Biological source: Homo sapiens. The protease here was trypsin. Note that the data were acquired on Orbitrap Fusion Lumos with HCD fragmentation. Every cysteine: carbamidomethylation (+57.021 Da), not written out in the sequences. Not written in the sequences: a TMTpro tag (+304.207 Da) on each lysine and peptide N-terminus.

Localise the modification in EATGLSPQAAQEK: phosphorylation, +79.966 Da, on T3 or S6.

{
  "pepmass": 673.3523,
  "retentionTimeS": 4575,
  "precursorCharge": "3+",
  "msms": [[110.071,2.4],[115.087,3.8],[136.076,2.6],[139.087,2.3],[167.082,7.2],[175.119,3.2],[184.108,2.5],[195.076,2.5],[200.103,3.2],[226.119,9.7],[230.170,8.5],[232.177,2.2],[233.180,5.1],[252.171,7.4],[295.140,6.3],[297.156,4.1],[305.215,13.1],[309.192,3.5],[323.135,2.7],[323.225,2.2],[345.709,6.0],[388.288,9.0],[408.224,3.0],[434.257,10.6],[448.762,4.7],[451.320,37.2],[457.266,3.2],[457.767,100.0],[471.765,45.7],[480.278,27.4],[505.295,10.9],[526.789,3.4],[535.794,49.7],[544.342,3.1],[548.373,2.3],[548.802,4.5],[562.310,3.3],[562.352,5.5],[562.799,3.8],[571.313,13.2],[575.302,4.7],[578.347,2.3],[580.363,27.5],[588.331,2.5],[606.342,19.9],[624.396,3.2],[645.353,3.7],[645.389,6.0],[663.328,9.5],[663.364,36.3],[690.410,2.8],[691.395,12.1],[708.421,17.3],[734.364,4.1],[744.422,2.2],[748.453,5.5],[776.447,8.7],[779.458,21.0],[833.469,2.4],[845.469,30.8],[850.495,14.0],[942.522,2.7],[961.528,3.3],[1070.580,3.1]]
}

Modification site S6, peptide EATGLS[+79.9663]PQAAQEK. Evidence: b_3 at 606.342, b_4 at 663.364 and b_5 at 776.447. Fits S6. Does not fit T3.

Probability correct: 0.99
Assignments:
200.103: int QA
226.119: int PQ
297.156: int PQA
305.215: tag ion
345.709: y_3-H2O(2+)
434.257: b_1
451.320: y_1
505.295: b_2
562.352: y_2-H2O
578.347: a_3
580.363: y_2
588.331: b_3-H2O
606.342: b_3
645.353: b_4-H2O
663.364: b_4
690.410: y_3-H2O
691.395: y_3-NH3
708.421: y_3
748.453: a_5
776.447: b_5
779.458: y_4
833.469: y_5-NH3
845.469: b_6-H3PO4
850.495: y_5
942.522: b_7-H3PO4
961.528: y_6-NH3
1070.580: b_8-H3PO4